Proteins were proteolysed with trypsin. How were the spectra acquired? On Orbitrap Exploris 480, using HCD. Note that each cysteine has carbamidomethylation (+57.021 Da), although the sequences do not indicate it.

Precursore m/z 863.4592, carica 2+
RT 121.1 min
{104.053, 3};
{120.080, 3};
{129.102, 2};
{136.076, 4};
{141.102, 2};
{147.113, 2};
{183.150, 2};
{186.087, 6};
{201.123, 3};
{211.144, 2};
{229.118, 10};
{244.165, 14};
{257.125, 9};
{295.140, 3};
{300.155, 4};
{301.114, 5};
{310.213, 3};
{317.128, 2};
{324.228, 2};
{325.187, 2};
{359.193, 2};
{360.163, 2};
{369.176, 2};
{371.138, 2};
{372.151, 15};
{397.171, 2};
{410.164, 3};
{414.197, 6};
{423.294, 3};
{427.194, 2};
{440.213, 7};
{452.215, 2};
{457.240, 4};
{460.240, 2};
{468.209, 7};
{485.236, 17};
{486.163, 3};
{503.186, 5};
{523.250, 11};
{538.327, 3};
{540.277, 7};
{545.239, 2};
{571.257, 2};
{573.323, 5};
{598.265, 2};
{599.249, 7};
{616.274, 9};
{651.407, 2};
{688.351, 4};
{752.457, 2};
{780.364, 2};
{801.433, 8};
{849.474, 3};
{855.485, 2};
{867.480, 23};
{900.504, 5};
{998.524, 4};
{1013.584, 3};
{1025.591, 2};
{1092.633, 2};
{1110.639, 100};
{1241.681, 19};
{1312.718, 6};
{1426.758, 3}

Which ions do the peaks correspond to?
147.113: y1 +K
244.165: y2 +P
359.193: y3 +D
460.240: y4 +T
573.323: y5 +L
688.351: y6 +D
801.433: y7 +I
900.504: y8 +V
1013.584: y9 +L
1110.639: y10 +P
1241.681: y11 +M
1312.718: y12 +A
1426.758: y13 +N
229.118: b2 +LD
300.155: b3 +A
414.197: b4 +N
485.236: b5 +A
616.274: b6 +M
129.102: y1-H2O
1092.633: y10-H2O
397.171: b4-NH3
468.209: b5-NH3
598.265: b6-H2O
599.249: b6-NH3
201.123: a2
457.240: a5
183.150: internal-PL-CO
186.087: internal-AN
211.144: internal-PL
257.125: internal-ANA
301.114: internal-DAN
310.213: internal-PLV
317.128: internal-NAM
372.151: internal-DANA
423.294: internal-PLVI
538.327: internal-PLVID
651.407: internal-PLVIDL
104.053: immonium M

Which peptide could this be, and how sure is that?
LDANAMPLVIDLTDPK - 99%

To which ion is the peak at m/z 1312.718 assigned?
For m/z 1312.718, the assignment is y12: the last 12 residues (AMPLVIDLTDPK), charge 1+.

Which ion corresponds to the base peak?
m/z 1110.639 is y10: the last 10 residues (PLVIDLTDPK), charge 1+.

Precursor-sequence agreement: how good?
We calculate m/z 863.4582, so the error is +1.1 ppm.